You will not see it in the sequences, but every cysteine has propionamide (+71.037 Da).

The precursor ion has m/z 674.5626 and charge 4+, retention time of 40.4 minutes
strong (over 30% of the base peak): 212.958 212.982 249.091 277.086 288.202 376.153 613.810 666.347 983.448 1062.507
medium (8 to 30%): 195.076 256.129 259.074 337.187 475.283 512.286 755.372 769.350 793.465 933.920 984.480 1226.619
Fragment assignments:
- 475.28: y5
- 1226.62: y11
- 613.81: y11^2
- 933.92: y17^2
- 983.45: y18^2
- 277.09: b2
- 376.15: b3
- 259.07: b2-18
- 666.35: b7-64
- 249.09: a2
- 256.13: internal GPT
Peptide: M(+15.99)EVGPTVVGDEHSDPELM(+15.99)QHLGASK
Assignment confidence: good
Modified residues: oxidation on M1 and oxidation on M18
Protein's organism: Bos taurus
Neutral mass: 2694.221 Da
Residues whose order the peaks leave open: M1-E2, G4-V7, G9-D14, P15-H20, L21-K25

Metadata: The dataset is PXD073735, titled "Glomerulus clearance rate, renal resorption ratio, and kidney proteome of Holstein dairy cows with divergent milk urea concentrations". This sample is of Bos taurus origin. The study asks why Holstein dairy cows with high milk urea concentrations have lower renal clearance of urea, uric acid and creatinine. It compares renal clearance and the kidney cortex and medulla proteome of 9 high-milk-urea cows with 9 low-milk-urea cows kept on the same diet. The sample: strain: German Holstein; material: kidney cortex and medulla; medium: total mixed ration, 15% crude protein. Protease used: trypsin. For these measurements the instrument was Q Exactive HF.